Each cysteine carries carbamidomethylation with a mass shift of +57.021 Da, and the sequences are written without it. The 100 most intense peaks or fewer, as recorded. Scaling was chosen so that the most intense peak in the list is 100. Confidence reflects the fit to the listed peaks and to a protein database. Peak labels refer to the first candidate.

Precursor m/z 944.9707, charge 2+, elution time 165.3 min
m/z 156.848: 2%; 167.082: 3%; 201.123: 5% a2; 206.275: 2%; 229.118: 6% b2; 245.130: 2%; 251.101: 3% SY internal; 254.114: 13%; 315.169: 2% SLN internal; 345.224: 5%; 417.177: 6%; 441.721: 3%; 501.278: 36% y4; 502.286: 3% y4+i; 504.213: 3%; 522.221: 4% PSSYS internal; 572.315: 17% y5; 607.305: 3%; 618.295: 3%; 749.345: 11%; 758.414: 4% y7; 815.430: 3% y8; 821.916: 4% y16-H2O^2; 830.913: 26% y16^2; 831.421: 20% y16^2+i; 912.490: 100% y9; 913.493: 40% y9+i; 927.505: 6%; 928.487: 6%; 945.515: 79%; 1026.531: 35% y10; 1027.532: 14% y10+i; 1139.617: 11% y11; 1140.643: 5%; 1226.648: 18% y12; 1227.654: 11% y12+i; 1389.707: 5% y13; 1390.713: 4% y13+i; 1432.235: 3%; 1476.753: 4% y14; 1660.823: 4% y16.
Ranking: {"VEPSSYSLNPGSVAPQTR": 0.99}
Modified residues: none; Chemical formula: C81H129N23O29; Calculated mass: 1887.9327 Da; Mass error: -3.1 ppm; Intensity explained: 71%; From protein: G-protein coupled receptors family 1 profile domain-containing protein (TRIADDRAFT_54513, B3RS90); Order not shown by the fragments: V1-E2, P3-S4, S12-V13, P15-R18

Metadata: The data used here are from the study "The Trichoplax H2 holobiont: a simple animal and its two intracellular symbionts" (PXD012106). Taxonomy: Trichoplax sp. H2. Sample conditions: material: whole animals. The proteins had been digested by trypsin. How were the spectra acquired? On Q Exactive, using HCD.